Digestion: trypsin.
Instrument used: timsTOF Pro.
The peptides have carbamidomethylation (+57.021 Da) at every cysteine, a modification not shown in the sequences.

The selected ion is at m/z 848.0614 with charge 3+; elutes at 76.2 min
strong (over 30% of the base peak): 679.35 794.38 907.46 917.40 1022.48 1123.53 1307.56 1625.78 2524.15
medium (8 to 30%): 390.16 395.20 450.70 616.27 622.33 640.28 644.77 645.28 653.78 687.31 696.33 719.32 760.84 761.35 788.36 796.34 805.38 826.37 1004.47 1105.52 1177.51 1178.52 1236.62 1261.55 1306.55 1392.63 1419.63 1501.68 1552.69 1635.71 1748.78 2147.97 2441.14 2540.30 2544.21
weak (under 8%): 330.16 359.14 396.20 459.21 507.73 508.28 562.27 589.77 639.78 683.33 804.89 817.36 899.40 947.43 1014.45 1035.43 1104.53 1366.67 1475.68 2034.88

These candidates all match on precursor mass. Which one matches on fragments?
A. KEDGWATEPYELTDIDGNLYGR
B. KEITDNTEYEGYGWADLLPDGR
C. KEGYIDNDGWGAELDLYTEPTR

A fits best.

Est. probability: 0.99
Fragment assignments: 395.20 [y3] | 508.28 [y4] | 622.33 [y5] | 679.35 [y6] | 794.38 [y7] | 907.46 [y8] | 1022.48 [y9] | 1123.53 [y10] | 562.27 [y10^2] | 1236.62 [y11] | 683.33 [y12^2] | 1625.78 [y14] | 616.27 [b5] | 687.31 [b6] | 788.36 [b7] | 917.40 [b8] | 459.21 [b8^2] | 1014.45 [b9] | 507.73 [b9^2] | 1177.51 [b10] | 1306.55 [b11] | 653.78 [b11^2] | 1419.63 [b12] | 760.84 [b13^2] | 1635.71 [b14] | 1748.78 [b15] | 2034.88 [b18] | 2147.97 [b19] | 1004.47 [y9-H2O] | 1105.52 [y10-H2O] | 644.77 [b11-H2O^2] | 390.16 [EPY internal] | 719.32 [PYELTD internal] | 645.28 [b11-H2O^2 isotope] | 1178.52 [b10 isotope]